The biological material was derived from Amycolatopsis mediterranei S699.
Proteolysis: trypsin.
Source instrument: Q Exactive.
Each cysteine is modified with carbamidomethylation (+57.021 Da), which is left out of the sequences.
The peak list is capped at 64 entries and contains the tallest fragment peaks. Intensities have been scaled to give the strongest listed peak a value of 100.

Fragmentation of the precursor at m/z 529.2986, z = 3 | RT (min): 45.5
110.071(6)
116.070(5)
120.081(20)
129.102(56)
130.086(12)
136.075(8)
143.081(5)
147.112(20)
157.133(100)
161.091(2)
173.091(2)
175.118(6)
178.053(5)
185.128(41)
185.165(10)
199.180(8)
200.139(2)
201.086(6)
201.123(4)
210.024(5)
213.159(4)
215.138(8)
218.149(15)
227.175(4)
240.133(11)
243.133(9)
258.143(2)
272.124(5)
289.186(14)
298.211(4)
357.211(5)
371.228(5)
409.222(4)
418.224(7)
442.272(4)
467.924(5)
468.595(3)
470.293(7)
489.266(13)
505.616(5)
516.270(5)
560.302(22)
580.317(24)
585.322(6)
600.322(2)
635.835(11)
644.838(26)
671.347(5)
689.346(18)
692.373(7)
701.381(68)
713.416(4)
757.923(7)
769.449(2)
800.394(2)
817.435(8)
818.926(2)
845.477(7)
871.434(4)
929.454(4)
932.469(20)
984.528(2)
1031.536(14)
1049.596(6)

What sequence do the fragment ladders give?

The precursor m/z of 529.2986 at charge 3+ translates to a neutral mass of 1584.874 Da.

y ladder (C-terminus first), start = water + proton (19.018):
y1 147.112: +128.094 = K
y2 218.149: +71.037 = A
y3 289.186: +71.037 = A
y4 418.224: +129.038 = E
y5 489.266: +71.042 = A
y6 560.302: +71.036 = A
y7 689.346: +129.044 = E
y8 817.435: +128.089 = K
y9 932.469: +115.034 = D
y10 1031.536: +99.067 = V
Subtract the last y ion from the whole peptide (MH+): 554.35 = an open gap

The b-ion series, read from the N-terminus, with a start of 1.007 (one proton):
b2 185.128: +184.121 = maybe A + L/I; order not shown
b3 298.211: +113.083 = L/I
b(n) 769.449: +471.238 = an open gap

Between the cleavages of b 298.211 and y 1031.536, by the precursor mass: 257.14 = maybe E + K, or R + T; order not shown

Putting the steps together: [184.121 Da]L[257.14 Da]VDKEAAEAAK. This is not a full sequence. L stands for leucine or isoleucine, which have the same mass.

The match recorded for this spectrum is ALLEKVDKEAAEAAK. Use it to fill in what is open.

184.121 Da is AL, whose residues add up to 184.121.
257.14 Da is EK, whose residues add up to 257.138.
Calculated mass 1584.872 Da; observed 1584.874 Da.

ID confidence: high
Assignments:
| m/z | ion |
|---|---|
| 157.133 | a_2 |
| 701.381 | y_13(2+) |
| 129.102 | y_1-H2O |
| 185.128 | b_2 |
| 644.838 | y_12(2+) |
| 580.317 | y_11(2+) |
| 560.302 | y_6 |
| 147.112 | y_1 |
| 932.469 | y_9 |
| 689.346 | y_7 |
| 218.149 | y_2 |
| 1031.536 | y_10 |
| 289.186 | y_3 |
| 489.266 | y_5 |
| 130.086 | y_1-NH3 |
| 635.835 | y_12-H2O(2+) |
| 240.133 | int. EK-H2O |
| 243.133 | int. LE |
| 199.180 | int. LL-CO |
| 817.435 | y_8 |
| 215.138 | int. LE-CO |
| 757.923 | y_14(2+) |
| 418.224 | y_4 |
| 692.373 | y_13-H2O(2+) |
| 470.293 | int. LEKV |
| 201.086 | int. EA |
| 143.081 | int. AA |
| 371.228 | int. LEK |
| 357.211 | int. EKV |
| 272.124 | int. EAA |
| 467.924 | y_13(3+) |
| 505.616 | y_14(3+) |
| 516.270 | y_10(2+) |
| 298.211 | b_3 |
| 201.123 | y_2-NH3 |
| 227.175 | int. LL |
| 409.222 | y_8(2+) |
| 173.091 | int. EA-CO |
| 769.449 | b_7 |
| 258.143 | int. EK |
| 200.139 | y_2-H2O |